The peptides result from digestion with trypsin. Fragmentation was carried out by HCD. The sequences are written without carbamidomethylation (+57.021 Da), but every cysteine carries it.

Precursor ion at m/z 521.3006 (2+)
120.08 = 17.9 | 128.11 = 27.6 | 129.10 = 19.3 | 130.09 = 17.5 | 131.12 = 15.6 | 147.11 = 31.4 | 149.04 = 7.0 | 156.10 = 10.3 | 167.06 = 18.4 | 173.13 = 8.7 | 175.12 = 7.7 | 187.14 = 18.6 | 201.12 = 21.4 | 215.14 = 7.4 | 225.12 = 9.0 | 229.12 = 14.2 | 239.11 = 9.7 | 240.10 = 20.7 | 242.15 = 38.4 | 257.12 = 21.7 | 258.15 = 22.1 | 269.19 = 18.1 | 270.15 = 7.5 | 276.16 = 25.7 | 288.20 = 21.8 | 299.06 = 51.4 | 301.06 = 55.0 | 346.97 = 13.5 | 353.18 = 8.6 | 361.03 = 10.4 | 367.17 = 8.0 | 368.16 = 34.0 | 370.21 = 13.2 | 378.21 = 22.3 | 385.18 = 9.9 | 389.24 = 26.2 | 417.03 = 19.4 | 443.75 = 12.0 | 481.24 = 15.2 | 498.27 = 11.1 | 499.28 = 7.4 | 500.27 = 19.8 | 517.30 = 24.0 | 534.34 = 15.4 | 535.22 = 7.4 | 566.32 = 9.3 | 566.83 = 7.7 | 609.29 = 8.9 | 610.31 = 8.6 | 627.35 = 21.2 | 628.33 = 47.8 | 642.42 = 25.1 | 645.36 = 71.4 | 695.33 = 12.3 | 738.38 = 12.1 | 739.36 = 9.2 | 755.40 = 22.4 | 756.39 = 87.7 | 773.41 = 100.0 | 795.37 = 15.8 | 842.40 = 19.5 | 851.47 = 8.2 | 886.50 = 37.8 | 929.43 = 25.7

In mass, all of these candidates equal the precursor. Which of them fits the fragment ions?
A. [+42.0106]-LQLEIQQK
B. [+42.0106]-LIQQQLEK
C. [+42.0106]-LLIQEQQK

B = [+42.0106]-LIQQQLEK. How many b and y ions does each candidate match? 5 for A, 10 for B and 6 for C.

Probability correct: 0.99
Ion assignments: a1 = 128.11, y1-H2O = 129.10, y1-NH3 = 130.09, y1 = 147.11, b1 = 156.10, int(IQ) = 242.15, int(QQ) = 257.12, y2-H2O = 258.15, b2 = 269.19, y2 = 276.16, int(IQQ) = 370.21, y6-H2O 2+ = 378.21, int(QQQ) = 385.18, y3 = 389.24, y7 2+ = 443.75, int(IQQQ) = 498.27, y4-NH3 = 500.27, y4 = 517.30, y5-H2O = 627.35, y5-NH3 = 628.33, y5 = 645.36, y6-H2O = 755.40, y6-NH3 = 756.39, y6 = 773.41, y7 = 886.50